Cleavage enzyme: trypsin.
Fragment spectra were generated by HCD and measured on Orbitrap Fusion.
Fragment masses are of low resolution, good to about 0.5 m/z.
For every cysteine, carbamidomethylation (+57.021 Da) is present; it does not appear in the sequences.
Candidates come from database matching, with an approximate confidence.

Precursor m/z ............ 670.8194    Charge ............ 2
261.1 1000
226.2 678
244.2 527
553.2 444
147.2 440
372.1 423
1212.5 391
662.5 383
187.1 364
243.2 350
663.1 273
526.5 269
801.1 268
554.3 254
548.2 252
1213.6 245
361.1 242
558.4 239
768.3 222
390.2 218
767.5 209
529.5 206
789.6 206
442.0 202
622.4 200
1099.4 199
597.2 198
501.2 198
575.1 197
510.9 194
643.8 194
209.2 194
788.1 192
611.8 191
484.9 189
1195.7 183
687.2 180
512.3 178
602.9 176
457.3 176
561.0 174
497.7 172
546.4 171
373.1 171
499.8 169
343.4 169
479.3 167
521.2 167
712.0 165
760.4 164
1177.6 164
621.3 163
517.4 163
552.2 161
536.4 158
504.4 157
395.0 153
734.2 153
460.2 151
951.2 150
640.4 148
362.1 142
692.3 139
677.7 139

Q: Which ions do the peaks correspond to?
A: 147.2 = y1+ +K, 261.1 = y2+ +N, 390.2 = y3+ +E, 553.2 = y4+ +Y, 767.5 = y6+ +TL, 1212.5 = y10+, 243.2 = b2+ +KN, 244.2 = y2-NH3+, 226.2 = b2-NH3+, 1177.6 = b10-NH3+, 760.4 = a7+, 1213.6 = y10+ isotope

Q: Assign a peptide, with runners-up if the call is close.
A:
- KNSEDTLYENK 99%

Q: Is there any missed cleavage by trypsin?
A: 1 missed, following K1.

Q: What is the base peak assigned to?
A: The peak at m/z 261.1 comes from y2+, that is, the last 2 residues (NK), charge 1+.

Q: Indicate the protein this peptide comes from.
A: Collagen alpha-1(XI) chain (COL11A1, P12107), residues 353 to 363.

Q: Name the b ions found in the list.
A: b2.